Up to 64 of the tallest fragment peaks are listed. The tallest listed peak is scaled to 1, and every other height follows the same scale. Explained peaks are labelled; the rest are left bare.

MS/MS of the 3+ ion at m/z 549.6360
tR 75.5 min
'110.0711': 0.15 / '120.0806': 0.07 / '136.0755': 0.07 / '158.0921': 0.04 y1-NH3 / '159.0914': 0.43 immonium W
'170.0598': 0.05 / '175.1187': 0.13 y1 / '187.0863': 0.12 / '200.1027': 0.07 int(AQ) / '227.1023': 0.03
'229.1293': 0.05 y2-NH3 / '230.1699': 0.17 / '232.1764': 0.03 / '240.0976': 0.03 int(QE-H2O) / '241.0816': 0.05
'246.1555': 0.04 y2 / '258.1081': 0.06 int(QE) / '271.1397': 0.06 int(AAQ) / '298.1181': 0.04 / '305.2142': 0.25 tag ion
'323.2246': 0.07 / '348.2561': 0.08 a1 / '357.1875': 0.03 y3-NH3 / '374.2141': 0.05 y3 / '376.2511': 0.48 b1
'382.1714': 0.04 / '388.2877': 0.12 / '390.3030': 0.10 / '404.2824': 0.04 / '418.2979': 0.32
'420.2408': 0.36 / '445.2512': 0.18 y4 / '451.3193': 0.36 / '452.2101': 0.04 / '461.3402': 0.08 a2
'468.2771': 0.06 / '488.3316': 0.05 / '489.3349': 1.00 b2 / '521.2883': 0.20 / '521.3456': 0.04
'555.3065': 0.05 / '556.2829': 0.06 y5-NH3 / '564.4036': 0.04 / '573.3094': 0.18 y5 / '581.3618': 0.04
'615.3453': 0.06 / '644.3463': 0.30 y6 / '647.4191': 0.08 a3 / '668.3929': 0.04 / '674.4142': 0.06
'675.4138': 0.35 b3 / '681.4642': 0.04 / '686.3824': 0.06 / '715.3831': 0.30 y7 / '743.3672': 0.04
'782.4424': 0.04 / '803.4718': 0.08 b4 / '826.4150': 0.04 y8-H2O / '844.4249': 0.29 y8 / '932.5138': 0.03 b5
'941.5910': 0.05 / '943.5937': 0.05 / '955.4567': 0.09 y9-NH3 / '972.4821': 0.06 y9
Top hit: [TMTpro]-ALWQEAAQAQAR
How sure: very high
Formula: C66[13C]7H116N20[15N]2O21; Calculated mass: 1645.8861 Da; Intensity explained: 61%; Bonds covered: 11 of 11; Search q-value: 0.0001; Precursor neutral mass: 1645.886 Da

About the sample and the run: Biological source: Mus musculus. Experimental condition: material: chondrocytes; extract: total protein (unenriched); fraction: 07. Protease for the digest: trypsin. What were the spectra measured on? Orbitrap Fusion Lumos.